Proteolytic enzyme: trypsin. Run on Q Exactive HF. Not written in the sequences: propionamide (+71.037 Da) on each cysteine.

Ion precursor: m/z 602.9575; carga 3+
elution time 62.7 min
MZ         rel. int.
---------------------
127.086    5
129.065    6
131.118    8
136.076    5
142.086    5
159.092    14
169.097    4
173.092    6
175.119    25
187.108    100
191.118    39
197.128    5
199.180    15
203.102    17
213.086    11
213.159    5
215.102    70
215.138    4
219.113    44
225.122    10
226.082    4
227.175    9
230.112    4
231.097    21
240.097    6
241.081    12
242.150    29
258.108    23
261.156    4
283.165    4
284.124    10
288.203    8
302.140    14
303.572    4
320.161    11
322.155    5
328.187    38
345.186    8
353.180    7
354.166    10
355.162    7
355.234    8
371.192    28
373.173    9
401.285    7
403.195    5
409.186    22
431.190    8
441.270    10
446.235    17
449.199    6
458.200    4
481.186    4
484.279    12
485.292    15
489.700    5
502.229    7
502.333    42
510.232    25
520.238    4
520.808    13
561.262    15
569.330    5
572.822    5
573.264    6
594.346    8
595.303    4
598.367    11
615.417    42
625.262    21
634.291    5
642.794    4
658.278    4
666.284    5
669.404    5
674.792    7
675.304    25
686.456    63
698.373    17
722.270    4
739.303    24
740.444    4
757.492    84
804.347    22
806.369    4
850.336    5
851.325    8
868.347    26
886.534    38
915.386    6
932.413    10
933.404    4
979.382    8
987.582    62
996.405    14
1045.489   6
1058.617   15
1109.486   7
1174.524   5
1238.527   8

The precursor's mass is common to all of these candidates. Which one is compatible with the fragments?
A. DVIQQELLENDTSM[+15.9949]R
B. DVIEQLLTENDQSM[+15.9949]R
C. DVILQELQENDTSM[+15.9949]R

The answer is C.

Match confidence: very strong
Assigned peaks:
187.108: a2
215.102: b2
328.187: b3
371.192: LQE internal
868.347: y7
510.232: y4
675.304: y6-CH4SO
175.119: y1
739.303: y6
804.347: y7-CH4SO
409.186: y3
625.262: y5
446.235: y4-CH4SO
698.373: b6
561.262: y5-CH4SO
996.405: y8
484.279: ILQE internal
932.413: y8-CH4SO
441.270: b4
979.382: y8-NH3
851.325: y7-NH3
355.234: ILQ internal
345.186: y3-CH4SO
1238.527: y10
353.180: LQE-H2O internal
674.792: y11-H2O 2+
1109.486: y9
1045.489: y9-CH4SO
569.330: b5
489.700: y8-H2O 2+
322.155: y2
850.336: y7-H2O
722.270: y6-NH3
Probable second peptide in the scan: FATEAAITILR, 2+, precursor 603.35. Ions: b2 219.113, y2 288.203, b3 320.161, y3 401.285, b4 449.199, y4 502.333, b5 520.238, y5 615.417, y6 686.456, y7 757.492, y8 886.534, y9 987.582, y10 1058.617